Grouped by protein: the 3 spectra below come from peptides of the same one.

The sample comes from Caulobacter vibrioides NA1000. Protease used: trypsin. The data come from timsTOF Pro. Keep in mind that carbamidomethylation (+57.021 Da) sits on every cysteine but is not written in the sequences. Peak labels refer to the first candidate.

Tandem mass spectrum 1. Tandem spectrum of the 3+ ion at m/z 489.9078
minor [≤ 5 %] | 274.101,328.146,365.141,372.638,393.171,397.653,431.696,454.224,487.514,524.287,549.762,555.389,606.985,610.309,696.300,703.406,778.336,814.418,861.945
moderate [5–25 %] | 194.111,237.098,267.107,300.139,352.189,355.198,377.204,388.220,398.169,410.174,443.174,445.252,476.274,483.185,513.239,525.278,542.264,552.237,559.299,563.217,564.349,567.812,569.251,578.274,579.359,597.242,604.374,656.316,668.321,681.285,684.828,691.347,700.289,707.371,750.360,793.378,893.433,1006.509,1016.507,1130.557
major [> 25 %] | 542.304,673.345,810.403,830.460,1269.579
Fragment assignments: 274.101 is internal-DAS, 300.139 is internal-MPA, 445.252 is y4, 525.278 is y5-NH3, 542.264 is y9^2+, 542.304 is y5, 552.237 is internal-WHMP, 656.316 is y6-NH3, 673.345 is y6, 684.828 is y12^2+, 793.378 is y7-NH3, 810.403 is y7, 1269.579 is y11
Interpretation: VVDASWHMPAAQR
Confidence: 0.99

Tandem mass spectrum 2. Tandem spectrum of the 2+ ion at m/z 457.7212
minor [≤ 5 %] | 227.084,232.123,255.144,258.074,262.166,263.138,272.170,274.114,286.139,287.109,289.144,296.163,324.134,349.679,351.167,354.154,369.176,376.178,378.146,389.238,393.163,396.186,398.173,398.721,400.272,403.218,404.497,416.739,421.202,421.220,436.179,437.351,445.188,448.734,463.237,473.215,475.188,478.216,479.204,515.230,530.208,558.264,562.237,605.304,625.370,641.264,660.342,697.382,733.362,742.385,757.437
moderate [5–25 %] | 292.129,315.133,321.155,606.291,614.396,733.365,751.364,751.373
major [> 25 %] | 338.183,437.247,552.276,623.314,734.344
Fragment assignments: 263.138 is internal-VY, 286.139 is internal-ADV, 292.129 is b2, 321.155 is y2-NH3, 338.183 is y2, 437.247 is y3, 552.276 is y4, 605.304 is y5-H2O, 606.291 is y5-NH3, 623.314 is y5, 733.362 is y6-H2O, 734.344 is y6-NH3, 751.373 is y6
Interpretation: YQADVYR
Confidence: 0.99

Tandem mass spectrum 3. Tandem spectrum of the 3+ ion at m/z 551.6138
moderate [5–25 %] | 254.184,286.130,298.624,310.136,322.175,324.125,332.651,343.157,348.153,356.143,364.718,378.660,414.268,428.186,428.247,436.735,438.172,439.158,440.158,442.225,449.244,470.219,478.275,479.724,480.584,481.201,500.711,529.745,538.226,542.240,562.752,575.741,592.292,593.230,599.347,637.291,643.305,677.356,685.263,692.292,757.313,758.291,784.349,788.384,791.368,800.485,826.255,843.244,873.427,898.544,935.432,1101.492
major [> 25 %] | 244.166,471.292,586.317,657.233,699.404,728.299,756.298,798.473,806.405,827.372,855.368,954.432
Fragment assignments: 244.166 is y2, 414.268 is y4, 428.186 is b8^2+, 439.158 is internal-GHED, 471.292 is y5, 481.201 is internal-HEDV, 586.317 is y6, 593.230 is b6-CH4SO, 657.233 is b6, 699.404 is y7, 728.299 is a7, 756.298 is b7, 791.368 is b8-CH4SO, 798.473 is y8, 827.372 is a8, 855.368 is b8, 954.432 is b9
Interpretation: AM[Oxidation]GHEDVVVLDGGLPK
Confidence: 0.99

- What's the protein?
  3-mercaptopyruvate sulfurtransferase (CCNA_01492, A0A0H3C879).

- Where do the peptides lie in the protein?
  VVDASWHMPAAQR (25-37), AMGHEDVVVLDGGLPK (111-126), YQADVYR (150-156).

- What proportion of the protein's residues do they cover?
  Coverage: 36 of 285 residues, 13%.